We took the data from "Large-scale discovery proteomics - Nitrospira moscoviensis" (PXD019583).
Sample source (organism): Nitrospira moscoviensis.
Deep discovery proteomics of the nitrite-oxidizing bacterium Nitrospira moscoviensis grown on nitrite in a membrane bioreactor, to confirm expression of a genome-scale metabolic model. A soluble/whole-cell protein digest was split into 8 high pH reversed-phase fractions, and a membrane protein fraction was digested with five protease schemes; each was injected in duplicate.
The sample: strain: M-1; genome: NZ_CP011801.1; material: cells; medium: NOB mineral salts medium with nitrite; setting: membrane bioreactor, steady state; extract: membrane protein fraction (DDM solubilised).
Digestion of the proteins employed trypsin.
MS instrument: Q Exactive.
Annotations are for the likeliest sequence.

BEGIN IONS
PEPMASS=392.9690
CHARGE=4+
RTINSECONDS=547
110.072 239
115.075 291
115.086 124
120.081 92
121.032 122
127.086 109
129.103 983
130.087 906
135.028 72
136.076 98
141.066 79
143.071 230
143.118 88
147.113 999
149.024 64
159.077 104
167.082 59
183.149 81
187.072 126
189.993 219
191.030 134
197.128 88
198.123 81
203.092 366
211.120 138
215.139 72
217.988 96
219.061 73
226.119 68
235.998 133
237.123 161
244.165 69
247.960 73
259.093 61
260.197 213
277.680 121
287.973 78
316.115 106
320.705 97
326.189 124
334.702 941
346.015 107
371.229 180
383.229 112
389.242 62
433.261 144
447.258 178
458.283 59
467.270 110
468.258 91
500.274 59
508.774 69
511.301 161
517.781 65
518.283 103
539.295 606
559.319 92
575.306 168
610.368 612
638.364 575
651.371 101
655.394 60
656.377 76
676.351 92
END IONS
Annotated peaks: 129.103 is y1-H2O, 130.087 is y1-NH3, 147.113 is y1, 211.120 is b2-NH3, 260.197 is y2, 277.680 is b5^2, 316.115 is internal GEE, 326.189 is b6-NH3^2, 334.702 is b6^2, 371.229 is y3-H2O, 383.229 is b7^2, 389.242 is y3, 447.258 is b8^2, 500.274 is y4-H2O, 517.781 is b10-NH3^2, 518.283 is y4, 575.306 is y5, 651.371 is b6-NH3, 676.351 is y6
First choice: ARIGRNPQTGEEIK
Assignment confidence: 99%
Runners-up: none
Mods: none
Calculated monoisotopic mass: 1567.8431 Da
Matched intensity: 46%
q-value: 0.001
Residues the ladder does not order: A1-R5